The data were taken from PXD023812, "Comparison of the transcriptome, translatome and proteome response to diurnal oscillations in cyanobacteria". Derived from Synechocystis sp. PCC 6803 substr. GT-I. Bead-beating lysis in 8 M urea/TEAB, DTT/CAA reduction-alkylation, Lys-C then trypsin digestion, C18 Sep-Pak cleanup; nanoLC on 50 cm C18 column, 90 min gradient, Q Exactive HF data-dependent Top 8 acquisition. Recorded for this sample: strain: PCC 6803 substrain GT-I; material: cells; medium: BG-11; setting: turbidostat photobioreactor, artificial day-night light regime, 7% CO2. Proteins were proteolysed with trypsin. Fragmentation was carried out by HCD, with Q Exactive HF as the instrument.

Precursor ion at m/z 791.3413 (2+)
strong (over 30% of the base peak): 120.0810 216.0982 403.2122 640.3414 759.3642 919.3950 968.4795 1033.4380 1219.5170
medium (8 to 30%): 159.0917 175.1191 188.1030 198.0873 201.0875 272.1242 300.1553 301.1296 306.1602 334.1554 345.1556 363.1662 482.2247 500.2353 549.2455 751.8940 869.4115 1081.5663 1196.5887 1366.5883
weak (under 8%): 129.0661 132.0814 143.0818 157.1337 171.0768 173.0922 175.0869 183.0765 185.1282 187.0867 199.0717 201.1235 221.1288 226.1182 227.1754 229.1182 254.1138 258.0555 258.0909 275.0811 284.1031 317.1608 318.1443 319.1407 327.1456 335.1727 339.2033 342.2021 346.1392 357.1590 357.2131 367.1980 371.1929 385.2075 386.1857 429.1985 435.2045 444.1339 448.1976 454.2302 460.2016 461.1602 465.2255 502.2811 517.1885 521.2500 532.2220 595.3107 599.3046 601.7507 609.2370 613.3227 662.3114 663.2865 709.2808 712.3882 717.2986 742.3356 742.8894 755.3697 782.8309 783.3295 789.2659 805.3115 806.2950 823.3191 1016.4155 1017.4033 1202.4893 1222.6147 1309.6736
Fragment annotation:
175.1191,y1 +R
306.1602,y2 +M
403.2122,y3 +P
502.2811,y4 +V
662.3114,y5 +C[Carbamidomethyl]
759.3642,y6 +P
919.3950,y7 +C[Carbamidomethyl]
460.2016,y7++
1033.4380,y8 +N
1219.5170,y9 +W
1366.5883,y10 +F
216.0982,b2 +NT
363.1662,b3 +F
549.2455,b4 +W
663.2865,b5 +N
823.3191,b6 +C[Carbamidomethyl]
386.1857,y3-NH3
742.3356,y6-NH3
1016.4155,y8-NH3
1202.4893,y9-NH3
601.7507,y9-NH3++
198.0873,b2-H2O
199.0717,b2-NH3
345.1556,b3-H2O
346.1392,b3-NH3
532.2220,b4-NH3
805.3115,b6-H2O
806.2950,b6-NH3
188.1030,a2
335.1727,a3
521.2500,a4
782.8309,precursor-NH3++
258.0909,internal C[Carbamidomethyl]P
275.0811,internal NC[Carbamidomethyl]
301.1296,internal WN
334.1554,internal FW
357.1590,internal PC[Carbamidomethyl]V
435.2045,internal TFW
448.1976,internal FWN
461.1602,internal WNC[Carbamidomethyl]
517.1885,internal C[Carbamidomethyl]PC[Carbamidomethyl]V
120.0810,imm(F)
159.0917,imm(W)
783.3295,precursor-NH3++ 13C
Possible sequences:
1. NTFWNC[Carbamidomethyl]PC[Carbamidomethyl]VPMR | secure, 99%
Modified residues: carbamidomethylation on C6 and carbamidomethylation on C8
Elemental formula: C68H100N20O18S3
Monoisotopic mass: 1580.6687 Da
Precursor mass error: -0.4 ppm
Explained intensity: 66%
Bonds covered: 10 of 11
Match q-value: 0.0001
Protein's organism: Synechocystis sp.
Stretches of unproven order: N1-T2